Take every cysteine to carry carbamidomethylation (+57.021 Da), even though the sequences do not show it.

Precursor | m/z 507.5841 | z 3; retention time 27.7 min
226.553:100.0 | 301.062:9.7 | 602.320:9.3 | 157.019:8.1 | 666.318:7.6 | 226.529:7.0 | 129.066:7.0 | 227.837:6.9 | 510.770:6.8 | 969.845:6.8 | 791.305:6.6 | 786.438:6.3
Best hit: AGDDAAGLAISEKM(+15.99)R
Posterior probability: 60%
What each peak is:
226.553:100.0 (unassigned) | 301.062:9.7 (unassigned) | 602.320:9.3 (unassigned) | 157.019:8.1 (unassigned) | 666.318:7.6 (y5) | 226.529:7.0 (unassigned) | 129.066:7.0 (b2) | 227.837:6.9 (unassigned) | 510.770:6.8 (y9²⁺) | 969.845:6.8 (unassigned) | 791.305:6.6 (unassigned) | 786.438:6.3 (unassigned)

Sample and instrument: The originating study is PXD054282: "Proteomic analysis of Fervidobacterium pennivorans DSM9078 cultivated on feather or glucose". Sample from Fervidobacterium pennivorans DSM 9078. Recorded for this sample: strain: DSM 9078; genome: CP003260. The peptides result from digestion with trypsin. MS used: Orbitrap Exploris 480.